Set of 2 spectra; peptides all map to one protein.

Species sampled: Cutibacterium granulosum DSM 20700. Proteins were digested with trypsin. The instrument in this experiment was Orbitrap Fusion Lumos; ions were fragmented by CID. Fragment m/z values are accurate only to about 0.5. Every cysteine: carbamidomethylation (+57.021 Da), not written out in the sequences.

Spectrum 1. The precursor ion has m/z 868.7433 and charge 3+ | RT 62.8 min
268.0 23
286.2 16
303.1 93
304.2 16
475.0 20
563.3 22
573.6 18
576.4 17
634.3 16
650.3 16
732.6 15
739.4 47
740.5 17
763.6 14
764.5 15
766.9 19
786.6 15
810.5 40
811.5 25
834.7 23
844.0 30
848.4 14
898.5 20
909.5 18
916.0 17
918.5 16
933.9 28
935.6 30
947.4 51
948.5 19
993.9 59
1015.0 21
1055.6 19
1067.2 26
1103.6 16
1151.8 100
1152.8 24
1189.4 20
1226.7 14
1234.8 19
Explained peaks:
m/z 286.2: y2-NH3
m/z 303.1: y2
m/z 563.3: y15 3+
m/z 576.4: y5
m/z 739.4: y6
m/z 740.5: y6 isotope
m/z 810.5: y7
m/z 811.5: y7 isotope
m/z 844.0: y15 2+
m/z 918.5: b8
m/z 933.9: b17 2+
m/z 947.4: y8
m/z 948.5: y8 isotope
m/z 993.9: y18 2+
m/z 1015.0: b18 2+
m/z 1055.6: b9
m/z 1067.2: y19 2+
m/z 1151.8: b21 2+
m/z 1189.4: y21 2+
Shortlist: {"LNDEFGIEHGIMTTVHAYTGDQR": "99%"}

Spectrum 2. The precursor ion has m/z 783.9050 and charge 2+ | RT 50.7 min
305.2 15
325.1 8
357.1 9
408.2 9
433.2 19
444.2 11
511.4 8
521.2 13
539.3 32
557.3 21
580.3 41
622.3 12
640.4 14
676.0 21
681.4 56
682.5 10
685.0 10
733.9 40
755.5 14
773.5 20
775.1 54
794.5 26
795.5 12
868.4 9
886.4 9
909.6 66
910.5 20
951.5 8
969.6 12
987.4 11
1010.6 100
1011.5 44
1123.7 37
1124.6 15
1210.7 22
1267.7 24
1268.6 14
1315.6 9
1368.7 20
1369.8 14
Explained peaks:
m/z 305.2: y3
m/z 357.1: b4
m/z 433.2: y4
m/z 444.2: b5
m/z 539.3: b6-H2O
m/z 557.3: b6
m/z 580.3: y5
m/z 640.4: b7-H2O
m/z 676.0: y13-H2O 2+
m/z 681.4: y6
m/z 682.5: y6 isotope
m/z 685.0: y13 2+
m/z 733.9: y14 2+
m/z 773.5: b8
m/z 775.1: precursor-H2O 2+
m/z 794.5: y7
m/z 795.5: y7 isotope
m/z 868.4: b9-H2O
m/z 886.4: b9
m/z 909.6: y8
m/z 910.5: y8 isotope
m/z 969.6: b10-H2O
m/z 987.4: b10
m/z 1010.6: y9
m/z 1011.5: y9 isotope
m/z 1123.7: y10
m/z 1124.6: y10 isotope
m/z 1210.7: y11
m/z 1267.7: y12
m/z 1268.6: y12 isotope
m/z 1315.6: b13-H2O
m/z 1368.7: y13
m/z 1369.8: y13 isotope
Shortlist: {"TPTGSLTDLTFQASK": "99%"}

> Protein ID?
Glyceraldehyde-3-phosphate dehydrogenase (H641_06730, U1EWK7).

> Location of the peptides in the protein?
LNDEFGIEHGIMTTVHAYTGDQR (165-187), TPTGSLTDLTFQASK (237-251).

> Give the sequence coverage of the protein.
Coverage by residue: 38 of 335 (11%).